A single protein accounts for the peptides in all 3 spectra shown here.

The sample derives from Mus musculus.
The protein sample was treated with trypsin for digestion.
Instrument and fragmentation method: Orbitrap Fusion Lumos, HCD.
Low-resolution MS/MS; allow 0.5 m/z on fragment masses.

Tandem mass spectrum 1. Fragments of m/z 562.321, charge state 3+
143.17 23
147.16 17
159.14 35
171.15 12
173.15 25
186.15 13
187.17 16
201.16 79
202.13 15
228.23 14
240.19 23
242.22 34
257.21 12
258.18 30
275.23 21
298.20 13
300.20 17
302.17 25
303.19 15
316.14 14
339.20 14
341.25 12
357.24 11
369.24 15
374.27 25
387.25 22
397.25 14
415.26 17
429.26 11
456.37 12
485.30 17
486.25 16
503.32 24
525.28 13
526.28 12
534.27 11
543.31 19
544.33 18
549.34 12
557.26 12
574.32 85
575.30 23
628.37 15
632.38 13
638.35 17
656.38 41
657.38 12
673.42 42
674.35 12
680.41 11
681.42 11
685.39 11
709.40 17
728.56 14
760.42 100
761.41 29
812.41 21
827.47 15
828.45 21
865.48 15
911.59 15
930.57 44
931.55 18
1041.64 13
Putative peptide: LQVDSLVGLSVAEVQK 0.99
Peaks accounted for: 760.42 -> y7, 574.32 -> y5, 930.57 -> y9, 673.42 -> y6, 656.38 -> b6 or b13^2+, 242.22 -> b2, 258.18 -> y2-NH3, 761.41 -> y7 isotope, 374.27 -> y3, 503.32 -> y4, 575.30 -> y5 isotope, 275.23 -> y2, 812.41 -> b8, 543.31 -> b5, 931.55 -> y9 isotope, 147.16 -> y1, 485.30 -> y4-H2O, 638.35 -> b6-H2O, 628.37 -> a6, 525.28 -> b5-H2O, 257.21 -> y2-H2O, 674.35 -> y6 isotope, 456.37 -> b4, 341.25 -> b3, 357.24 -> y3-NH3

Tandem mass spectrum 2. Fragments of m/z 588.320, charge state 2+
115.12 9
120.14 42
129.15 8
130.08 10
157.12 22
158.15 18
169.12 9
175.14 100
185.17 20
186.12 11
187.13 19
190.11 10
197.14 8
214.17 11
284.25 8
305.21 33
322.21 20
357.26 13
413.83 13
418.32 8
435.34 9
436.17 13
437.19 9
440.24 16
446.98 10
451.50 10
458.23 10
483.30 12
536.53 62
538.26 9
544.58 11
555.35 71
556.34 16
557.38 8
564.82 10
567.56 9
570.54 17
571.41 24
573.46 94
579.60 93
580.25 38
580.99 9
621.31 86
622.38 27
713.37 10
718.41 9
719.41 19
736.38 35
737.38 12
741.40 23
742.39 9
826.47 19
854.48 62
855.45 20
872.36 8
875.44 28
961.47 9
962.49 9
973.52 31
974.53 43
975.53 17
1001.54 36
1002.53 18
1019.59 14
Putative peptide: SPVRDWLFR 0.99
Peaks accounted for: 175.14 -> y1, 579.60 -> precursor-H2O^2+, 621.31 -> y4, 555.35 -> b5, 854.48 -> b7, 974.53 -> y7-NH3, 120.14 -> immonium F, 1001.54 -> b8, 736.38 -> y5, 305.21 -> y2-NH3, 875.44 -> y6-NH3, 622.38 -> y4 isotope, 741.40 -> b6, 157.12 -> a2 or y1-H2O, 855.45 -> b7 isotope, 185.17 -> b2, 322.21 -> y2, 719.41 -> y5-NH3, 826.47 -> a7, 1002.53 -> b8 isotope, 975.53 -> y7-NH3 isotope, 556.34 -> b5 isotope, 440.24 -> b4, 737.38 -> y5 isotope, 713.37 -> a6, 446.98 -> y6^2+, 435.34 -> y3, 538.26 -> b5-NH3, 718.41 -> y5-H2O, 742.39 -> b6 isotope, 284.25 -> b3

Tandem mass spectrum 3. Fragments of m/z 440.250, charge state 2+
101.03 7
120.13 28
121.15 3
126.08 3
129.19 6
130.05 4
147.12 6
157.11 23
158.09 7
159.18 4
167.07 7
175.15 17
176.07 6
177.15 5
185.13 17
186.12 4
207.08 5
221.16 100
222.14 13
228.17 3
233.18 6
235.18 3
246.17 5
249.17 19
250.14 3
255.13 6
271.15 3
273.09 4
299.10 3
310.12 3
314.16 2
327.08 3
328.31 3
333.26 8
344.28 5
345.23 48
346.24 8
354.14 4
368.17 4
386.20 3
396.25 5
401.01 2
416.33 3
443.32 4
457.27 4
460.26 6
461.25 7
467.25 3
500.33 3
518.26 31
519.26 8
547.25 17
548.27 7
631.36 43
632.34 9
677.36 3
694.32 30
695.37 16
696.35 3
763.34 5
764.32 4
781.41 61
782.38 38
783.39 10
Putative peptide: TFLGGASVK 0.99
Peaks accounted for: 221.16 -> a2, 631.36 -> y7, 518.26 -> y6, 120.13 -> immonium F, 249.17 -> b2, 547.25 -> b6, 632.34 -> y7 isotope, 519.26 -> y6 isotope, 333.26 -> y3, 461.25 -> y5, 548.27 -> b6 isotope, 147.12 -> y1, 129.19 -> y1-H2O, 344.28 -> b3-H2O, 246.17 -> y2, 443.32 -> y5-H2O, 386.20 -> y4-H2O, 228.17 -> y2-H2O, 500.33 -> y6-H2O

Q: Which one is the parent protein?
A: Mesothelin (Msln, Q61468).

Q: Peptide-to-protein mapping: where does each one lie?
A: TFLGGASVK (500-508), LQVDSLVGLSVAEVQK (528-543), SPVRDWLFR (559-567).

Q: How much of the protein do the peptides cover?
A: Sequence coverage is 5% (34 of 625 residues).